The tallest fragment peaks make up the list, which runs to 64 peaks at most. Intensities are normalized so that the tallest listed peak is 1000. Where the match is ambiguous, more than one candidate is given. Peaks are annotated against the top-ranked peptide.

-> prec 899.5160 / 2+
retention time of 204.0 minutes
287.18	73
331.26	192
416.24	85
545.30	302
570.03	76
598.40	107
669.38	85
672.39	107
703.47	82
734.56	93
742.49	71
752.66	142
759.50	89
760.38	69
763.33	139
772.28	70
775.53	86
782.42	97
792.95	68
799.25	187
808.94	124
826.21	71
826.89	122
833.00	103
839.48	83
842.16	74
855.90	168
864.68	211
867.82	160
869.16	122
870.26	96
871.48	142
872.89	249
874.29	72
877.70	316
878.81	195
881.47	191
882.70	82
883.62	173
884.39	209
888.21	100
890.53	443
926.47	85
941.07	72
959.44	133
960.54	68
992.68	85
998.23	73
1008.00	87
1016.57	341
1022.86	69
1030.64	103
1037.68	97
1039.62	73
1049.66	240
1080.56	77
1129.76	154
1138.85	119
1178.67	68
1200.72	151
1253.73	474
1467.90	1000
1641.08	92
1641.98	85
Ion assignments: 416.24 is y3, 545.30 is y4, 759.50 is y6, 959.44 is y8, 1016.57 is y9, 1129.76 is y10, 1200.72 is y11, 1467.90 is y14, 734.56 is y14²⁺, 331.26 is b1, 598.40 is b4, 669.38 is b5, 782.42 is b6, 839.48 is b7, 926.47 is b8, 1039.62 is b9, 1138.85 is b10, 1253.73 is b11, 742.49 is y6-NH3, 890.53 is prec-H2O²⁺, 960.54 is y8 M+1
Best match: [TMT6plex]-TPGLALGSLVDEIQR (99%)
Formula: C76[13C]4H137N20[15N]O25
Mass error: -1.4 ppm
Bond coverage: 10 of 14
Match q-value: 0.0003
Termini: one end was not made by the enzyme
Order not fixed by the main ion series: P2-L4, I13-R15

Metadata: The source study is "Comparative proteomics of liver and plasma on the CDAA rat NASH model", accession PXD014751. The biological source of the sample is Rattus norvegicus. Sample conditions: strain: Han Wistar (RjHan:WI); time: 12 weeks on diet; diet: CDAA and CSAA animals mixed in one TMT plex. Enzymatic digestion was performed using trypsin. Setup: Orbitrap Fusion Lumos, CID. Fragments were measured at unit resolution, so match them within 0.5 m/z.